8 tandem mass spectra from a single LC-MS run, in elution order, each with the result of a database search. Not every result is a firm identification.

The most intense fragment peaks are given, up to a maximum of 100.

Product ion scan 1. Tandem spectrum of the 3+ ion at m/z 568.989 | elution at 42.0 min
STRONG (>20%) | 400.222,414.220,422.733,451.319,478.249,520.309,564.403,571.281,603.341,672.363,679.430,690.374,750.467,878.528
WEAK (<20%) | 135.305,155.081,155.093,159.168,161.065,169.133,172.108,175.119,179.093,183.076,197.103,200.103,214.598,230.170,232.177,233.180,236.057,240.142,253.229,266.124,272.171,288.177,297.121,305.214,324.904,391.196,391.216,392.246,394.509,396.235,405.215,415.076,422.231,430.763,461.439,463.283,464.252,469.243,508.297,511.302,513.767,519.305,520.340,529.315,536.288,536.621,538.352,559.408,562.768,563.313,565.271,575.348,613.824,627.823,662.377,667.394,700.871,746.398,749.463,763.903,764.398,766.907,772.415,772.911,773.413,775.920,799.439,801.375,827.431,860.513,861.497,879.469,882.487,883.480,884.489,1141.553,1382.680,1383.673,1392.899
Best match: (+304.21)-SAS(-18.01)ASHQADIK(+304.21)
Confidence: 70%
Other candidates: (+304.21)-SASAS(-18.01)HQADIK(+304.21), probability 20%
Positional isomers that this scan does not fully resolve.
Marked peaks (top candidate):
| m/z | ion |
|---|---|
| 451.319 | y1 |
| 564.403 | y2 |
| 679.430 | y3 |
| 750.467 | y4 |
| 878.528 | y5 |
| 508.297 | y6^2+ |
| 392.246 | b1 |
| 463.283 | b2 |
| 603.341 | b4 |
| 690.374 | b5 |
| 827.431 | b6 |
| 414.220 | b6^2+ |
| 478.249 | b7^2+ |
| 513.767 | b8^2+ |
| 1141.553 | b9 |
| 571.281 | b9^2+ |
| 627.823 | b10^2+ |
| 860.513 | y5-18 |
| 861.497 | y5-17 |
| 430.763 | y5-18^2+ |
| 672.363 | b5-18 |
| 405.215 | b6-18^2+ |
| 469.243 | b7-18^2+ |
| 562.768 | b9-17^2+ |
| 575.348 | a4 |
| 662.377 | a5 |
| 799.439 | a6 |
| 563.313 | precursor-17^3+ |
| 172.108 | internal QA-28 |
| 200.103 | internal QA |
| 266.124 | internal HQ |
| 305.214 | cleaved tag |

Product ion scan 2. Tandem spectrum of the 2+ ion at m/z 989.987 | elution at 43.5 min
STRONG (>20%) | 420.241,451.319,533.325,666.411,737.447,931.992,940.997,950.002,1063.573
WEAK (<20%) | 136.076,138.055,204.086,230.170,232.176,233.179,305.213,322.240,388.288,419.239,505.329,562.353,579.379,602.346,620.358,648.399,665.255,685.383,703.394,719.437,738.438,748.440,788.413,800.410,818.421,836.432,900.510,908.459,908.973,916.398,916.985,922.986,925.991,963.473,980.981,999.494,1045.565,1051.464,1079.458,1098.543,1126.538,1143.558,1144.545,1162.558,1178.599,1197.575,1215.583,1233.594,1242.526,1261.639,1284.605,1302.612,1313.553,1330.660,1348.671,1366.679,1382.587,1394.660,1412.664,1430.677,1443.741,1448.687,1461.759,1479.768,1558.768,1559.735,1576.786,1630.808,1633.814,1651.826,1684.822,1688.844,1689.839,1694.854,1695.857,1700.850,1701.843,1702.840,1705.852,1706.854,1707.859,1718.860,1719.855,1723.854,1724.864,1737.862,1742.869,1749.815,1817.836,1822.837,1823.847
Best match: (+304.21)-DIST(+79.97)N(+0.98)YYASQK(+304.21)
Confidence: 90%
Mods: a TMTpro tag on the N-terminus, phosphorylation on T4, deamidation on N5 and a TMTpro tag on K11
Marked peaks:
| m/z | ion |
|---|---|
| 451.319 | y1 |
| 579.379 | y2 |
| 666.411 | y3 |
| 737.447 | y4 |
| 900.510 | y5 |
| 1063.573 | y6 |
| 1178.599 | y7 |
| 1559.735 | y10 |
| 420.241 | b1 |
| 533.325 | b2 |
| 620.358 | b3 |
| 916.398 | b5 |
| 1079.458 | b6 |
| 1242.526 | b7 |
| 1313.553 | b8 |
| 562.353 | y2-17 |
| 648.399 | y3-18 |
| 719.437 | y4-18 |
| 1045.565 | y6-18 |
| 1261.639 | y8-98 |
| 1348.671 | y9-98 |
| 1461.759 | y10-98 |
| 602.346 | b3-18 |
| 703.394 | b4-98 |
| 818.421 | b5-98 |
| 1144.545 | b7-98 |
| 1215.583 | b8-98 |
| 1302.612 | b9-98 |
| 1382.587 | b9-18 |
| 1430.677 | b10-98 |
| 505.329 | a2 |
| 1051.464 | a6 |
| 940.997 | precursor-98^2+ |
| 980.981 | precursor-18^2+ |
| 136.076 | imm(Y) |
| 305.213 | cleaved tag |

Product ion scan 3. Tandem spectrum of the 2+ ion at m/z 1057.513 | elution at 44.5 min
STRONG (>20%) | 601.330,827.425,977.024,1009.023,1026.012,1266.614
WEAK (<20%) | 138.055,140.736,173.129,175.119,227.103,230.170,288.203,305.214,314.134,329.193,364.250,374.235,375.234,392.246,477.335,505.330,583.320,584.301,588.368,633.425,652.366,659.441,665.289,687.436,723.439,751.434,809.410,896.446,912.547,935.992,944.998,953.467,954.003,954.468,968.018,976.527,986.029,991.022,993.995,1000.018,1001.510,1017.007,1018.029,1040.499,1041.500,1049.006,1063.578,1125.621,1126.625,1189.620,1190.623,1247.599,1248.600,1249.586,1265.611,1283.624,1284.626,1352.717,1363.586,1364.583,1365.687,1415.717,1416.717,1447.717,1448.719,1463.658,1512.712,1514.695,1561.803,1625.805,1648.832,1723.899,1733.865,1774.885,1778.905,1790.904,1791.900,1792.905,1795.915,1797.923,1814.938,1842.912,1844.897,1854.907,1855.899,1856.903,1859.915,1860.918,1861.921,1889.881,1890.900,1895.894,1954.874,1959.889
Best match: (+304.21)-SLM(+15.99)VPQSGS(+79.97)PEPESIR
Confidence: 99%
Mods: a TMTpro tag on the N-terminus, oxidation on M3 and phosphorylation on S9 | Specificity: one end was not made by the enzyme
Marked peaks:
| m/z | ion |
|---|---|
| 175.119 | y1 |
| 288.203 | y2 |
| 375.234 | y3 |
| 601.330 | y5 |
| 827.425 | y7 |
| 1363.586 | y12 |
| 392.246 | b1 |
| 505.330 | b2 |
| 652.366 | b3 |
| 751.434 | b4 |
| 1063.578 | b7 |
| 583.320 | y5-18 |
| 584.301 | y5-17 |
| 809.410 | y7-18 |
| 896.446 | y8-98 |
| 953.467 | y9-98 |
| 1040.499 | y10-98 |
| 1265.611 | y12-98 |
| 588.368 | b3-64 |
| 687.436 | b4-64 |
| 912.547 | b6-64 |
| 1189.620 | b9-98 |
| 1415.717 | b11-98 |
| 364.250 | a1 |
| 477.335 | a2 |
| 723.439 | a4 |
| 1049.006 | precursor-17^2+ |
| 314.134 | internal PES |
| 305.214 | cleaved tag |
| 954.468 | y9-98 M+1 |
| 1190.623 | b9-98 M+1 |

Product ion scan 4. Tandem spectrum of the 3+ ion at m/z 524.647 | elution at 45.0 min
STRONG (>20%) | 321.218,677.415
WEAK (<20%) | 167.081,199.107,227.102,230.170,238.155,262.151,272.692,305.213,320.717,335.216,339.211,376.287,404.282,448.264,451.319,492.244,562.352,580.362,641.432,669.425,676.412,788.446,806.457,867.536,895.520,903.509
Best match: (+304.21)-VVS(-18.01)PPEPEK(+304.21)
Confidence: 85%
Mods: a TMTpro tag on the N-terminus, dehydration on S3 and a TMTpro tag on K9
Marked peaks:
| m/z | ion |
|---|---|
| 451.319 | y1 |
| 580.362 | y2 |
| 677.415 | y3 |
| 339.211 | y3^2+ |
| 806.457 | y4 |
| 903.509 | y5 |
| 404.282 | b1 |
| 669.425 | b4 |
| 895.520 | b6 |
| 562.352 | y2-18 |
| 788.446 | y4-18 |
| 376.287 | a1 |
| 641.432 | a4 |
| 167.081 | internal S(-18.01)P |
| 199.107 | internal PE-28 |
| 227.102 | internal PE |
| 305.213 | cleaved tag |

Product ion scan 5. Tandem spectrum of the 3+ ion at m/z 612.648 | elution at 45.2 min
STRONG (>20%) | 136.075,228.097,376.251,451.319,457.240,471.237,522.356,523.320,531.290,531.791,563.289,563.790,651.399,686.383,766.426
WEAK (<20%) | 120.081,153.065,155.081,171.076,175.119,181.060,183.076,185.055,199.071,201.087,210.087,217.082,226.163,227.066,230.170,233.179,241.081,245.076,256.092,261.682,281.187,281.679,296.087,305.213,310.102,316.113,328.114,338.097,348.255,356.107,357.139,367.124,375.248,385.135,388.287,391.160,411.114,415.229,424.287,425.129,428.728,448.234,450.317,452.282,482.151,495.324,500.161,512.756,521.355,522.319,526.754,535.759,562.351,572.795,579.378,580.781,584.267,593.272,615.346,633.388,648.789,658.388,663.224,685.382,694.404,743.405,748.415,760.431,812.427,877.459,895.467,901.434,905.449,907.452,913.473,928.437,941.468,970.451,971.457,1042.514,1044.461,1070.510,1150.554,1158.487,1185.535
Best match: (+304.21)-AFYGS(-18.01)EEDEAK(+304.21)
Confidence: 85%
Mods: a TMTpro tag on the N-terminus, dehydration on S5 and a TMTpro tag on K11
Marked peaks:
| m/z | ion |
|---|---|
| 451.319 | y1 |
| 226.163 | y1^2+ |
| 522.356 | y2 |
| 261.682 | y2^2+ |
| 651.399 | y3 |
| 766.426 | y4 |
| 895.467 | y5 |
| 448.234 | y5^2+ |
| 512.756 | y6^2+ |
| 1150.554 | y8 |
| 376.251 | b1 |
| 523.320 | b2 |
| 686.383 | b3 |
| 743.405 | b4 |
| 812.427 | b5 |
| 941.468 | b6 |
| 1070.510 | b7 |
| 1185.535 | b8 |
| 633.388 | y3-18 |
| 748.415 | y4-18 |
| 877.459 | y5-18 |
| 348.255 | a1 |
| 495.324 | a2 |
| 658.388 | a3 |
| 913.473 | a6 |
| 1042.514 | a7 |
| 171.076 | internal S(-18.01)E-28 |
| 181.060 | internal S(-18.01)E-18 |
| 183.076 | internal EA-18 |
| 199.071 | internal S(-18.01)E |
| 201.087 | internal EA |
| 217.082 | internal ED-28 |
| 227.066 | internal ED-18 |
| 245.076 | internal ED |
| 256.092 | internal GS(-18.01)E |
| 310.102 | internal S(-18.01)EE-18 |
| 316.113 | internal DEA |
| 328.114 | internal S(-18.01)EE |
| 385.135 | internal GS(-18.01)EE |
| 120.081 | imm(F) |
| 136.075 | imm(Y) |
| 305.213 | cleaved tag |

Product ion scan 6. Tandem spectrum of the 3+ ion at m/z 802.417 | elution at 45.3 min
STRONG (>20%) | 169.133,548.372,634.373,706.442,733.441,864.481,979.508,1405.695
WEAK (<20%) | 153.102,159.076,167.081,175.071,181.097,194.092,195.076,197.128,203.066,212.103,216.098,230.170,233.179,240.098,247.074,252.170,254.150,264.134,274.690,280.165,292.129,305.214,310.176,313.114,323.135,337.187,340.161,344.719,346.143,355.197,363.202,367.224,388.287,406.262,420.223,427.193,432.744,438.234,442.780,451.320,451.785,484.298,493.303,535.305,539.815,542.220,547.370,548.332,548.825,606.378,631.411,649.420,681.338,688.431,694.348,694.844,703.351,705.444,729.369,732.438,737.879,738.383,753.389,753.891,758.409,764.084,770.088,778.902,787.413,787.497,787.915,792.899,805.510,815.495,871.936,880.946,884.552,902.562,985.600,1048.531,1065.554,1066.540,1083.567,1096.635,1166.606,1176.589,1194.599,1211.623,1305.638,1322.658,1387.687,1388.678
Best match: (+304.21)-TEVVMN(+0.98)SQQT(+79.97)PVGTPK(+304.21)
Confidence: 90%
Mods: a TMTpro tag on the N-terminus, deamidation on N6, phosphorylation on T10 and a TMTpro tag on K16
Marked peaks:
| m/z | ion |
|---|---|
| 451.320 | y1 |
| 548.372 | y2 |
| 274.690 | y2^2+ |
| 649.420 | y3 |
| 706.442 | y4 |
| 805.510 | y5 |
| 902.562 | y6 |
| 451.785 | y6^2+ |
| 1083.567 | y7 |
| 406.262 | b1 |
| 535.305 | b2 |
| 634.373 | b3 |
| 733.441 | b4 |
| 864.481 | b5 |
| 979.508 | b6 |
| 1066.540 | b7 |
| 1194.599 | b8 |
| 1322.658 | b9 |
| 631.411 | y3-18 |
| 688.431 | y4-18 |
| 344.719 | y4-18^2+ |
| 787.497 | y5-18 |
| 884.552 | y6-18 |
| 442.780 | y6-18^2+ |
| 985.600 | y7-98 |
| 493.303 | y7-98^2+ |
| 787.915 | y12-98^2+ |
| 1048.531 | b7-18 |
| 1176.589 | b8-18 |
| 1305.638 | b9-17 |
| 1405.695 | b10-98 |
| 606.378 | a3 |
| 705.444 | a4 |
| 1166.606 | a8 |
| 159.076 | internal GT |
| 169.133 | internal PV-28 |
| 175.071 | internal N(+0.98)S-28 |
| 197.128 | internal PV |
| 203.066 | internal N(+0.98)S |
| 216.098 | internal SQ |
| 247.074 | internal MN(+0.98) |
| 254.150 | internal PVG |
| 346.143 | internal VMN(+0.98) |
| 355.197 | internal PVGT |
| 305.214 | cleaved tag |

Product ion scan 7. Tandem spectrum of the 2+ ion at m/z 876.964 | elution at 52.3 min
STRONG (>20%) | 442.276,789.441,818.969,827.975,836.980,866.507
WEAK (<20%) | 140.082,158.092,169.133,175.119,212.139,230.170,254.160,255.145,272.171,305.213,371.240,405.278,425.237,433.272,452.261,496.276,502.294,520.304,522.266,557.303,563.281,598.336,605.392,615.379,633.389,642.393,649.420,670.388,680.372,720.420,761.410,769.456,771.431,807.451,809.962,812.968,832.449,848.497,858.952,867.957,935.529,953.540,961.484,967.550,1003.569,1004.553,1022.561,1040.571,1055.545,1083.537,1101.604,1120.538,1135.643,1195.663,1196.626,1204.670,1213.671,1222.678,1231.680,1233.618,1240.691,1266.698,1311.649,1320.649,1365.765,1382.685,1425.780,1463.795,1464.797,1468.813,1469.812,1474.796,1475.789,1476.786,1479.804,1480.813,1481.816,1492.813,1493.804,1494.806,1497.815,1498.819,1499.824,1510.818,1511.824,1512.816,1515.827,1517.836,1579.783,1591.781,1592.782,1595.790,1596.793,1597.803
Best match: (+304.21)-QSISS(+79.97)PVLDAVPR
Confidence: 95%
Mods: a TMTpro tag on the N-terminus and phosphorylation on S5 | Specificity: one end was not made by the enzyme
Marked peaks:
| m/z | ion |
|---|---|
| 175.119 | y1 |
| 272.171 | y2 |
| 371.240 | y3 |
| 442.276 | y4 |
| 557.303 | y5 |
| 670.388 | y6 |
| 769.456 | y7 |
| 866.507 | y8 |
| 1120.538 | y10 |
| 1233.618 | y11 |
| 1320.649 | y12 |
| 433.272 | b1 |
| 520.304 | b2 |
| 633.389 | b3 |
| 720.420 | b4 |
| 1083.537 | b7 |
| 1196.626 | b8 |
| 1311.649 | b9 |
| 1382.685 | b10 |
| 158.092 | y1-17 |
| 254.160 | y2-18 |
| 255.145 | y2-17 |
| 848.497 | y8-18 |
| 935.529 | y9-98 |
| 1022.561 | y10-98 |
| 1135.643 | y11-98 |
| 1222.678 | y12-98 |
| 502.294 | b2-18 |
| 615.379 | b3-18 |
| 789.441 | b5-98 |
| 1213.671 | b9-98 |
| 405.278 | a1 |
| 605.392 | a3 |
| 1055.545 | a7 |
| 827.975 | precursor-98^2+ |
| 867.957 | precursor-18^2+ |
| 425.237 | internal PVLD |
| 496.276 | internal PVLDA |
| 305.213 | cleaved tag |

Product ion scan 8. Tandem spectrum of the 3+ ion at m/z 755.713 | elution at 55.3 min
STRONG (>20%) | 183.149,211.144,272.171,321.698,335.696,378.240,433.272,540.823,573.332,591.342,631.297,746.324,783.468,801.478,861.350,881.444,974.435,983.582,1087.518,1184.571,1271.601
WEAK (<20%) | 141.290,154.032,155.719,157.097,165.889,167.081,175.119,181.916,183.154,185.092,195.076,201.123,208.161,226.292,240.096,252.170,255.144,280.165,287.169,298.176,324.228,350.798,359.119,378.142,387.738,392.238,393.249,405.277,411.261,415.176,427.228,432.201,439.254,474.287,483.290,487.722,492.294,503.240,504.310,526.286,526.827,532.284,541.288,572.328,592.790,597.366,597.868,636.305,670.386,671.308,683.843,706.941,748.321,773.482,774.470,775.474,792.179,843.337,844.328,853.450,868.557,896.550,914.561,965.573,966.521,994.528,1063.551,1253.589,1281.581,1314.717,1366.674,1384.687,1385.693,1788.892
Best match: (+304.21)-QASPLIS(+79.97)PLLN(+0.98)DQAC(+57.02)PR
Confidence: 90%
Mods: a TMTpro tag on the N-terminus, phosphorylation on S7, deamidation on N11 and carbamidomethylation on C15
Marked peaks:
| m/z | ion |
|---|---|
| 175.119 | y1 |
| 272.171 | y2 |
| 432.201 | y3 |
| 503.240 | y4 |
| 631.297 | y5 |
| 746.324 | y6 |
| 861.350 | y7 |
| 974.435 | y8 |
| 487.722 | y8^2+ |
| 1087.518 | y9 |
| 1184.571 | y10 |
| 592.790 | y10^2+ |
| 433.272 | b1 |
| 504.310 | b2 |
| 591.342 | b3 |
| 801.478 | b5 |
| 914.561 | b6 |
| 255.144 | y2-17 |
| 415.176 | y3-17 |
| 843.337 | y7-18 |
| 844.328 | y7-17 |
| 1253.589 | y11-98 |
| 1366.674 | y12-98 |
| 683.843 | y12-98^2+ |
| 573.332 | b3-18 |
| 670.386 | b4-18 |
| 783.468 | b5-18 |
| 896.550 | b6-18 |
| 983.582 | b7-98 |
| 1063.551 | b7-18 |
| 405.277 | a1 |
| 773.482 | a5 |
| 157.097 | internal SP-28 |
| 167.081 | internal SP-18 |
| 183.149 | internal PL-28 |
| 185.092 | internal SP |
| 211.144 | internal PL |
| 280.165 | internal SPL-18 |
| 298.176 | internal SPL |
| 324.228 | internal PLI |
| 359.119 | internal N(+0.98)DQ |
| 378.142 | internal IS(+79.97)P |
| 411.261 | internal SPLI |
| 439.254 | internal PLLN(+0.98) |

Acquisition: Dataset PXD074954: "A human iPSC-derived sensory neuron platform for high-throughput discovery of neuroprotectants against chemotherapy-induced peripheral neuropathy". The sample material stems from Homo sapiens. The sample: run type: fraction series; extract: Fe-NTA phosphopeptide enrichment; fraction: 4. Protein digestion was performed with trypsin. The instrument in this experiment was Orbitrap Ascend; ions were fragmented by HCD.